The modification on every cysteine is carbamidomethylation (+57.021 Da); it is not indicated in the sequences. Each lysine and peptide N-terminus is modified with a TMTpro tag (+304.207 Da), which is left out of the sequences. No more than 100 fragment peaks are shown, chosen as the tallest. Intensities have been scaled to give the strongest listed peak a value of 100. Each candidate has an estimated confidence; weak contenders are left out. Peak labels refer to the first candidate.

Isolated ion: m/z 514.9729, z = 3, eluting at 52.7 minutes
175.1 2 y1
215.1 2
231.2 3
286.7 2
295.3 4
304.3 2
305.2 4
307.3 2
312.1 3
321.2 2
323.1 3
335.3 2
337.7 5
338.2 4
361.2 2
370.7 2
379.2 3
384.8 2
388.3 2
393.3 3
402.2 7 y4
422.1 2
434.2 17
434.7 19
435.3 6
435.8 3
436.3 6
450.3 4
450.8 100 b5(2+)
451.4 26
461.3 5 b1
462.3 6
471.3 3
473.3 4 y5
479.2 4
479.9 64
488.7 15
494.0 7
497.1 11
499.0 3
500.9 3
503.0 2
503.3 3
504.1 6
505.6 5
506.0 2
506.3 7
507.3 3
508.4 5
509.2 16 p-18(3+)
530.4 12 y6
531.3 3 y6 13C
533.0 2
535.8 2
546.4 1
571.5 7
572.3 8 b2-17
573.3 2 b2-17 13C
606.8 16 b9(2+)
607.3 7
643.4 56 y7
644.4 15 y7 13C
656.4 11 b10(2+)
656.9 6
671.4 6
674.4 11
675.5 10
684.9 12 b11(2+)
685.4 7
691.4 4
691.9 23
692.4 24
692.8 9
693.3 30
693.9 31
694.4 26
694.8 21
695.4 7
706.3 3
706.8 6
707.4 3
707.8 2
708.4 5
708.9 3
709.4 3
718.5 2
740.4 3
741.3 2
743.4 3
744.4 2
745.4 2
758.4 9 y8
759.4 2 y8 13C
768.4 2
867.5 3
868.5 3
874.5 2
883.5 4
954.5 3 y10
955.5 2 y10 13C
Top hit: RQPVDIGAAVGR, high, 99%
Formula: C60[13C]7H116N20[15N]2O19
Precursor mass error: +0.4 ppm
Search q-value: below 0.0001
Observed mass: 1541.897 Da
Order not shown by the fragments: P3-V4

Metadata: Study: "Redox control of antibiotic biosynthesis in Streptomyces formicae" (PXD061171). Origin (species): Streptomyces formicae. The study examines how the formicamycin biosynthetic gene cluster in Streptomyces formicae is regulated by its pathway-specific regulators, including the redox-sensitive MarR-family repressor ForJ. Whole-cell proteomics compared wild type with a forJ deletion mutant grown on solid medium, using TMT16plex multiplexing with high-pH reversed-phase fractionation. Experimental condition: material: whole-cell biomass; medium: SFM agar; time: 5 days growth. The peptides result from digestion with trypsin. MS instrument: Orbitrap Eclipse | fragmentation: CID. The fragment scans are low resolution (about ±0.5 m/z).